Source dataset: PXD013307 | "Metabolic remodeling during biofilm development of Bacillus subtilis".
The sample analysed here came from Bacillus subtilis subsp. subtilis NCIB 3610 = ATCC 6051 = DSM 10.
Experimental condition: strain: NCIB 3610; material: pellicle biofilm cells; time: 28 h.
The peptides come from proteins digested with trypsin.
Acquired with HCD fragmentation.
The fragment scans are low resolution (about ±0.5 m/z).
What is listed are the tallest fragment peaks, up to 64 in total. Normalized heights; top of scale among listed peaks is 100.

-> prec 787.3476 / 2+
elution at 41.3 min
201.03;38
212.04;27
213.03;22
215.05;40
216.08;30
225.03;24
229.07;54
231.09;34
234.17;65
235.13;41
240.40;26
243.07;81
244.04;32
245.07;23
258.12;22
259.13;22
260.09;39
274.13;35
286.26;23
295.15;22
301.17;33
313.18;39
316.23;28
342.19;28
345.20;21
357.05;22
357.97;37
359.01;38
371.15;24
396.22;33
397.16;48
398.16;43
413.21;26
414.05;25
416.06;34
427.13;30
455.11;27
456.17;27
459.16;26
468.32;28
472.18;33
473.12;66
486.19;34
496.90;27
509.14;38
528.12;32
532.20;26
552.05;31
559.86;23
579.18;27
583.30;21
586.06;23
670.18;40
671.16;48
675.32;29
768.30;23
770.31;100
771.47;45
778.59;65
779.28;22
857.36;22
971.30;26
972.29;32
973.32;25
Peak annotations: [(243.07, "b2-17"), (473.12, "b4-17"), (778.59, "prec-18^2"), (234.17, "y2"), (397.16, "y3"), (670.18, "y5"), (260.09, "b2"), (486.19, "y8^2"), (472.18, "b4-18"), (971.30, "y8"), (586.06, "b5-17"), (357.05, "b3-18"), (583.30, "y4")]
Likeliest peptide: QMDDLDSVSWYSK, probability 0.99
Modified residues: none
Error: +2.6 ppm
Intensity explained: 26%
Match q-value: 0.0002
Protein match: Glycine oxidase (thiO, O31616)
Position in protein: 110-122
Observed mass: 1572.681 Da
Order taken from the database: Q1-M2, D3-L5, D6-V8, S12-K13